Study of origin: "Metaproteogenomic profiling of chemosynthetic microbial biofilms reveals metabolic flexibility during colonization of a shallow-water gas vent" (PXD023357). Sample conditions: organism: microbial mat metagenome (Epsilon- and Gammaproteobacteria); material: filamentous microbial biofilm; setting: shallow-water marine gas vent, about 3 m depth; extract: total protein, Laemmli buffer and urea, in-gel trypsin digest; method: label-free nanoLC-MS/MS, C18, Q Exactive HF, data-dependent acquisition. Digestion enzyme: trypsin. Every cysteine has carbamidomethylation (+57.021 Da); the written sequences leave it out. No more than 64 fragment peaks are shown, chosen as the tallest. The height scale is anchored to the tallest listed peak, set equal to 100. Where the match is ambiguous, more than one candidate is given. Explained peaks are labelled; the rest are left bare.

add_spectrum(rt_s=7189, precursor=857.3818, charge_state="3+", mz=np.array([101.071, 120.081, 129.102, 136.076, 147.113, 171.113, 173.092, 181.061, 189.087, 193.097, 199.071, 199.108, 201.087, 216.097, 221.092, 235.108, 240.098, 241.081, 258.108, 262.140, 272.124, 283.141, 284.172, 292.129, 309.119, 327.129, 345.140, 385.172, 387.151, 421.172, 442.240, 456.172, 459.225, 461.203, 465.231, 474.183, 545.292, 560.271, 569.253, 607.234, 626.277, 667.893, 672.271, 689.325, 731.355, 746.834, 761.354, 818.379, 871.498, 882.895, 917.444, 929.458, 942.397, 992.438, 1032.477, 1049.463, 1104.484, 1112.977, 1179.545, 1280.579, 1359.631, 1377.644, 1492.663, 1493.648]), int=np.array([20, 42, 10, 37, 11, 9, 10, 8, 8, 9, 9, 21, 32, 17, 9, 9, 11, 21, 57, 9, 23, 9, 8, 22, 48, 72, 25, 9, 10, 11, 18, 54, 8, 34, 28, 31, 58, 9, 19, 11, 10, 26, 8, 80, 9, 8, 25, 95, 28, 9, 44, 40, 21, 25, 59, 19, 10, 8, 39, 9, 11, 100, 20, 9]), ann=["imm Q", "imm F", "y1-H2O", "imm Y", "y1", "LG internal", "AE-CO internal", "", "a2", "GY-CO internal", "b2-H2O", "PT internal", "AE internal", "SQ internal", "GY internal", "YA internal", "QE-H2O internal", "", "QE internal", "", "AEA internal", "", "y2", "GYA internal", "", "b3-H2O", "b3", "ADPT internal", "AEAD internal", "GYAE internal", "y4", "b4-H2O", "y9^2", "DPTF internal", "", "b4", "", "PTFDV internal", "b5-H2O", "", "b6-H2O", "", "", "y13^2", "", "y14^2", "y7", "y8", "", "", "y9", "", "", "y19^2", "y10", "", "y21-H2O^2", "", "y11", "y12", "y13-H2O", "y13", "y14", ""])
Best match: ESQELGYAEADPTFDVGGFDASHK
Certainty: 0.98
Could also be: -
Modifications: none
Matched intensity: 77%
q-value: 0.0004
Precursor neutral mass: 2569.124 Da